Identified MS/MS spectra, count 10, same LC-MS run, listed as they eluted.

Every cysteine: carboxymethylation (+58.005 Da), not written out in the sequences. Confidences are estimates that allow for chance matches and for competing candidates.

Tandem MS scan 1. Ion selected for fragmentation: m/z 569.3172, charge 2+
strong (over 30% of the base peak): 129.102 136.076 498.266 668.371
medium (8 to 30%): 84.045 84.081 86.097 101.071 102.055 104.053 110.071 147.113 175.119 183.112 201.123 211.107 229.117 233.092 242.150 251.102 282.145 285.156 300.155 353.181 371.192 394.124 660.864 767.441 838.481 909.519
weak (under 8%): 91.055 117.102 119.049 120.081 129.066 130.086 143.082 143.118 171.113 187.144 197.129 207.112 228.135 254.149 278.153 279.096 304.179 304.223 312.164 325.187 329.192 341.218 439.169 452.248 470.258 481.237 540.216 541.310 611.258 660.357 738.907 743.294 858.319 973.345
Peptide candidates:
- EVAAVVAPPER | 99%
Fragment assignments:
| m/z | ion |
|---|---|
| 84.045 | imm(E-H2O) |
| 102.055 | a1 |
| 143.082 | AA internal |
| 143.118 | VA-CO internal |
| 171.113 | VA internal |
| 175.119 | y1 |
| 201.123 | a2 |
| 211.107 | b2-H2O |
| 229.117 | b2 |
| 242.150 | VAA internal |
| 282.145 | b3-H2O |
| 285.156 | y5 2+ |
| 300.155 | b3 |
| 341.218 | VAAV internal |
| 353.181 | b4-H2O |
| 371.192 | b4 |
| 452.248 | b5-H2O |
| 470.258 | b5 |
| 481.237 | y4-NH3 |
| 498.266 | y4 |
| 668.371 | y6 |
| 767.441 | y7 |
| 838.481 | y8 |
| 909.519 | y9 |

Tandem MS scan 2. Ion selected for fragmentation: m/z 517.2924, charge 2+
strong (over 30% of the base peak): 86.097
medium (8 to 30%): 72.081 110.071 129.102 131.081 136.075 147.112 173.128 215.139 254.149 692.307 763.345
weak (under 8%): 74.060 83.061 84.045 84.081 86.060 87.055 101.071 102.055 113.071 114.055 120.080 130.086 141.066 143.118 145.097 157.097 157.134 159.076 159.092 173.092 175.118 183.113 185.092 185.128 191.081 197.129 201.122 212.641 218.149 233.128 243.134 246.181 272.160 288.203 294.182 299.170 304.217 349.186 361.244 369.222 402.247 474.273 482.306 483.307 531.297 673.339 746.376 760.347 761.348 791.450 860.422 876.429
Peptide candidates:
- LESTIETLK | 85%
Fragment assignments:
| m/z | ion |
|---|---|
| 74.060 | imm(T) |
| 84.045 | imm(E-H2O) |
| 84.081 | imm(K-NH3) |
| 86.097 | imm(L/I) |
| 102.055 | imm(E) |
| 129.102 | y1-H2O |
| 130.086 | y1-NH3 |
| 147.112 | y1 |
| 215.139 | a2 |
| 243.134 | b2 |
| 361.244 | y3 |
| 673.339 | b6 |
| 791.450 | y7 |
Probably mixed in: ASLACGPMVK/2 at m/z 517.75, with b2 159.076, y2 246.181, b3 272.160, y4 474.273, y5 531.297, y6 692.307, y7 763.345, y8 876.429

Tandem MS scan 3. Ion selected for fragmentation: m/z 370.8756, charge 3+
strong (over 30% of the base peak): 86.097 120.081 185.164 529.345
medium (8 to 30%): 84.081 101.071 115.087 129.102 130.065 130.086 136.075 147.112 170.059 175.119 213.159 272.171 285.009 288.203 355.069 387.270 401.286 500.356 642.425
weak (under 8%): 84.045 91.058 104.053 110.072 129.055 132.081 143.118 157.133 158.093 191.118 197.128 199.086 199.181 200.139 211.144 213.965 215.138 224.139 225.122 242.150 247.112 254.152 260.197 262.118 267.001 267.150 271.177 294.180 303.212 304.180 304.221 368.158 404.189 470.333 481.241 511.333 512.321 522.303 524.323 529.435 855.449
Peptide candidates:
- AALCAVHVIR | 98%
Fragment assignments:
| m/z | ion |
|---|---|
| 86.097 | imm(L/I) |
| 110.072 | imm(H) |
| 115.087 | a2 |
| 158.093 | y1-NH3 |
| 175.119 | y1 |
| 254.152 | y4-NH3 2+ |
| 271.177 | y2-NH3 |
| 288.203 | y2 |
| 387.270 | y3 |
| 855.449 | y7 |

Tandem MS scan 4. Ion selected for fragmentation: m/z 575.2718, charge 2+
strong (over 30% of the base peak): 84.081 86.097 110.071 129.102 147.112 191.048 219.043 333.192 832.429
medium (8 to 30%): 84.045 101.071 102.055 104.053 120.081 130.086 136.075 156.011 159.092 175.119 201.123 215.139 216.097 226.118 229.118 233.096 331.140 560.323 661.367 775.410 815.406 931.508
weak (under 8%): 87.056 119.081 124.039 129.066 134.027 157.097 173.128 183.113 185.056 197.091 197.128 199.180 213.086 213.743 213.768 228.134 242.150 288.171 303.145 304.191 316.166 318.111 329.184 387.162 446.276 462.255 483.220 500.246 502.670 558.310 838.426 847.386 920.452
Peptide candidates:
- GCVGNTNIWK | 99%
Fragment assignments:
| m/z | ion |
|---|---|
| 84.081 | imm(K-NH3) |
| 86.097 | imm(L/I) |
| 87.056 | imm(N) |
| 129.102 | y1-H2O |
| 130.086 | y1-NH3 |
| 147.112 | y1 |
| 157.097 | VG internal |
| 159.092 | imm(W) |
| 191.048 | a2 |
| 216.097 | NT internal |
| 219.043 | b2 |
| 228.134 | NI internal |
| 316.166 | y2-NH3 |
| 318.111 | b3 |
| 329.184 | TNI internal |
| 333.192 | y2 |
| 387.162 | GNTN internal |
| 446.276 | y3 |
| 560.323 | y4 |
| 661.367 | y5 |
| 775.410 | y6 |
| 815.406 | y7-NH3 |
| 832.429 | y7 |

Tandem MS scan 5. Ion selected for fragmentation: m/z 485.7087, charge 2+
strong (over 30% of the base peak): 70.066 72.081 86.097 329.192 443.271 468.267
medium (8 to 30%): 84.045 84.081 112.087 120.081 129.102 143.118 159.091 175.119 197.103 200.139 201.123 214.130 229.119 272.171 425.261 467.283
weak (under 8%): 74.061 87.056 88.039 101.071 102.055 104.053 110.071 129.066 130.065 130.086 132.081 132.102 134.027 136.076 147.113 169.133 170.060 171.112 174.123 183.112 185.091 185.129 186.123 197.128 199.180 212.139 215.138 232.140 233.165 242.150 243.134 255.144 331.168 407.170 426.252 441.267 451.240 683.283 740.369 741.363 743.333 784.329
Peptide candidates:
- WTFEACR | 90%
Fragment assignments:
| m/z | ion |
|---|---|
| 74.061 | imm(T) |
| 84.045 | imm(E-H2O) |
| 102.055 | imm(E) |
| 112.087 | imm(R-NH3) |
| 120.081 | imm(F) |
| 159.091 | imm(W) |
| 175.119 | y1 |
| 407.170 | y3 |
| 683.283 | y5 |
| 784.329 | y6 |

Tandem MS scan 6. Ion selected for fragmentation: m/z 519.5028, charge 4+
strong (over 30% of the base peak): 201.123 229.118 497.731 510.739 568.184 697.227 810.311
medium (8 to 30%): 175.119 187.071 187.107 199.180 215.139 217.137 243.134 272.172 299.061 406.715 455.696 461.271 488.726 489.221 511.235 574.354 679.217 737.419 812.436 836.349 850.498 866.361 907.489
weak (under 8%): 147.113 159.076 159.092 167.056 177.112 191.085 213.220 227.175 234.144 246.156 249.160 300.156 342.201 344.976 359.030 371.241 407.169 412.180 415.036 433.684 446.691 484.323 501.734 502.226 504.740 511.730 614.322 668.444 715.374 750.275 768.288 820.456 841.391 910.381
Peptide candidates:
- HYTSQQELKDECALVPR | 90%
Fragment assignments:
| m/z | ion |
|---|---|
| 175.119 | y1 |
| 272.172 | y2 |
| 371.241 | y3 |
| 484.323 | y4 |
Probably mixed in: GELYIGGLSK/2 at m/z 518.79, with y1 147.113, b2 187.071, y2 234.144, b3 300.156, y5 461.271, y6 574.354, y7 737.419, y8 850.498

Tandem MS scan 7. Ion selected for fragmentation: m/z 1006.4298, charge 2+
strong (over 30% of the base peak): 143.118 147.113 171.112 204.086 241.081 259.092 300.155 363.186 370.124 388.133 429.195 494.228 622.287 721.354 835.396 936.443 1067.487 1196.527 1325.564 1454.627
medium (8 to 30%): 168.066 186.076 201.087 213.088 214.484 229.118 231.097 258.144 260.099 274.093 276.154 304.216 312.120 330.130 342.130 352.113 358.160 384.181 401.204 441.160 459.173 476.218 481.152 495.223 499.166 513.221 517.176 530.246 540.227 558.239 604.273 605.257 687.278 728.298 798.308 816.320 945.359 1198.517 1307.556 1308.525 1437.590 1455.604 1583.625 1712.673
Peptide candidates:
- AVEEEEEEMTNVQMSEK | 99%
Fragment assignments:
| m/z | ion |
|---|---|
| 143.118 | a2 |
| 147.113 | y1 |
| 171.112 | b2 |
| 229.118 | VE internal |
| 231.097 | EE-CO internal |
| 241.081 | EE-H2O internal |
| 258.144 | y2-H2O |
| 259.092 | EE internal |
| 276.154 | y2 |
| 300.155 | b3 |
| 358.160 | VEE internal |
| 363.186 | y3 |
| 370.124 | EEE-H2O internal |
| 388.133 | EEE internal |
| 401.204 | a4 |
| 429.195 | b4 |
| 476.218 | y4-H2O |
| 494.228 | y4 |
| 517.176 | EEEE internal |
| 530.246 | a5 |
| 540.227 | b5-H2O |
| 558.239 | b5 |
| 604.273 | y5-H2O |
| 605.257 | y5-NH3 |
| 622.287 | y5 |
| 687.278 | b6 |
| 721.354 | y6 |
| 798.308 | b7-H2O |
| 816.320 | b7 |
| 835.396 | y7 |
| 936.443 | y8 |
| 945.359 | b8 |
| 1067.487 | y9 |
| 1196.527 | y10 |
| 1307.556 | y11-H2O |
| 1308.525 | y11-NH3 |
| 1325.564 | y11 |
| 1437.590 | y12-NH3 |
| 1454.627 | y12 |
| 1712.673 | y14 |

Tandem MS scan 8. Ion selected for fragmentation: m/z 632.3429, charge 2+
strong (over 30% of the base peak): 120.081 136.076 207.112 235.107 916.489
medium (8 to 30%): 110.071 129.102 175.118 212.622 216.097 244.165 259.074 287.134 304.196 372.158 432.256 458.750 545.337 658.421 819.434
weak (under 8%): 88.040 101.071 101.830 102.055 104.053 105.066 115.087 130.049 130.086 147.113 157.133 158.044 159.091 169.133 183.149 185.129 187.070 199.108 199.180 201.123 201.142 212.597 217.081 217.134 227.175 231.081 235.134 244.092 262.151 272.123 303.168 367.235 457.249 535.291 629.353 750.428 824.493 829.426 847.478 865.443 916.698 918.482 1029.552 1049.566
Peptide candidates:
- YAIPCLIGISR | 99%
Fragment assignments:
| m/z | ion |
|---|---|
| 136.076 | imm(Y) |
| 157.133 | AI-CO internal |
| 175.118 | y1 |
| 185.129 | AI internal |
| 199.180 | LI-CO internal |
| 201.123 | IS internal |
| 207.112 | a2 |
| 227.175 | LI internal |
| 231.081 | PC-CO internal |
| 235.107 | b2 |
| 259.074 | PC internal |
| 262.151 | y2 |
| 372.158 | IPC internal |
| 432.256 | y4 |
| 458.750 | y8 2+ |
| 545.337 | y5 |
| 658.421 | y6 |
| 819.434 | y7 |
| 916.489 | y8 |

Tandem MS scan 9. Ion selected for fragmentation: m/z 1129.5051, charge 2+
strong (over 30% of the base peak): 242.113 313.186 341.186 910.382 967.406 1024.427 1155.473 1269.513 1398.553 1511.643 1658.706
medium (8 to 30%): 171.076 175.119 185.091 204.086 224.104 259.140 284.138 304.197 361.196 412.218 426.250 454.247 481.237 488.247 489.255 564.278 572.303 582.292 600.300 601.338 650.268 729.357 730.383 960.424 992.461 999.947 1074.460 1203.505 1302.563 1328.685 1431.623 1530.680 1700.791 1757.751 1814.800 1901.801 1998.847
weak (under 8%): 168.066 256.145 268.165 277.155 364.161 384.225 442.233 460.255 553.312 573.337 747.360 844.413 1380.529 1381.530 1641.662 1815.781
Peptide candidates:
- TSAPSGVFLENMGGPYCQWR | 99%
Fragment assignments:
| m/z | ion |
|---|---|
| 171.076 | b2-H2O |
| 175.119 | y1 |
| 185.091 | PS internal |
| 242.113 | b3-H2O |
| 361.196 | y2 |
| 488.247 | PSGVF internal |
| 489.255 | y3 |
| 572.303 | a7 |
| 582.292 | b7-H2O |
| 600.300 | b7 |
| 650.268 | y4 |
| 729.357 | b8-H2O |
| 747.360 | b8 |
| 910.382 | y6 |
| 967.406 | y7 |
| 999.947 | y17 2+ |
| 1024.427 | y8 |
| 1155.473 | y9 |
| 1269.513 | y10 |
| 1380.529 | y11-H2O |
| 1381.530 | y11-NH3 |
| 1398.553 | y11 |
| 1511.643 | y12 |
| 1641.662 | y13-NH3 |
| 1658.706 | y13 |
| 1757.751 | y14 |
| 1814.800 | y15 |
| 1901.801 | y16 |
| 1998.847 | y17 |

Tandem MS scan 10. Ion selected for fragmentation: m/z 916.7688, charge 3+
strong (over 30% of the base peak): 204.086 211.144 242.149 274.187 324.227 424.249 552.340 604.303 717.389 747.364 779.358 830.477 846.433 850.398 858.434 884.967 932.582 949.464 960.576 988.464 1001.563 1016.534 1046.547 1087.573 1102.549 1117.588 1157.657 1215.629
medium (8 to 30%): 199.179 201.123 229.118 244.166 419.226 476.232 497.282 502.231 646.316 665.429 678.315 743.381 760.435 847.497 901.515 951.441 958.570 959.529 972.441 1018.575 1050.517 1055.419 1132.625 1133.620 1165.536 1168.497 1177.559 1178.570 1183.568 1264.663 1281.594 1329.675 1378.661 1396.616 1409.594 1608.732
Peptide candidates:
- LQM[Oxidation]EAGLCEEQLNQADALLQSDVR | 90%
Fragment assignments:
| m/z | ion |
|---|---|
| 242.149 | b2 |
| 274.187 | y2 |
| 604.303 | y5 |
| 717.389 | y6 |
| 830.477 | y7 |
| 901.515 | y8 |
| 1016.534 | y9 |
| 1087.573 | y10 |
| 1215.629 | y11 |
| 1329.675 | y12 |

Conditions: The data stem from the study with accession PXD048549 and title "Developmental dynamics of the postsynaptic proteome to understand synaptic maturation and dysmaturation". Organisms in this study: Callithrix jacchus and Mus musculus. The sample: health: normal; time: adult; extract: postsynaptic density fraction. The digest was prepared with trypsin. Instrument and fragmentation method: Q Exactive HF-X, HCD.